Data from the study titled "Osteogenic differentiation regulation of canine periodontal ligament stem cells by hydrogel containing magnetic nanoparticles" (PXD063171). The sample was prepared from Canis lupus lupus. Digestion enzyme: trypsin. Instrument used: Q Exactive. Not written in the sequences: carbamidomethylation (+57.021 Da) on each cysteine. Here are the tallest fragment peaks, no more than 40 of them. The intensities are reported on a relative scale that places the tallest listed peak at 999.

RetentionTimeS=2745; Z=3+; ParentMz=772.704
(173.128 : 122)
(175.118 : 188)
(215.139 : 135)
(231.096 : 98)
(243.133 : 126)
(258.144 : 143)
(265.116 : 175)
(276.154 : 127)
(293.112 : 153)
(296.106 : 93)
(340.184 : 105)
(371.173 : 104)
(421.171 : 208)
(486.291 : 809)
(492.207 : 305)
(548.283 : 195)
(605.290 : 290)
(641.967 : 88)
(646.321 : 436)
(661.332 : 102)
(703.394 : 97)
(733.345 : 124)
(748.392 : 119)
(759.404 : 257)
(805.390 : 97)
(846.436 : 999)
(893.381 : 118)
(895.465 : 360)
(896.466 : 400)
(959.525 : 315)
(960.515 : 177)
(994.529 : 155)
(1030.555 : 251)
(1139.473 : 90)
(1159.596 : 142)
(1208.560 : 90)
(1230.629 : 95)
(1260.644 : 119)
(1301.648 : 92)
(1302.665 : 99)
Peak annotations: y2+ at 276.154, y4+ at 486.291, y5+ at 646.321, y6+ at 759.404, y7+ at 846.436, y8+ at 959.525, y9+ at 1030.555, y10+ at 1159.596, y11+ at 1260.644, b2+ at 293.112, b3+ at 421.171, b4+ at 492.207, b5+ at 605.290, b6+ at 733.345, b7+ at 893.381, y2-H2O+ at 258.144, b9-H2O+ at 1139.473, a2+ at 265.116, int. IE-CO at 215.139, int. TE at 231.096, int. IE at 243.133, int. PIE at 340.184, int. LCP at 371.173
Best hit: YEQAIQCYTEAISLCPIEK (99%)
Calculated mass: 2315.0814 Da
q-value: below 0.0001
Neutral mass: 2315.090 Da
Residues the ladder does not order: Y1-E2, P16-I17, E18-K19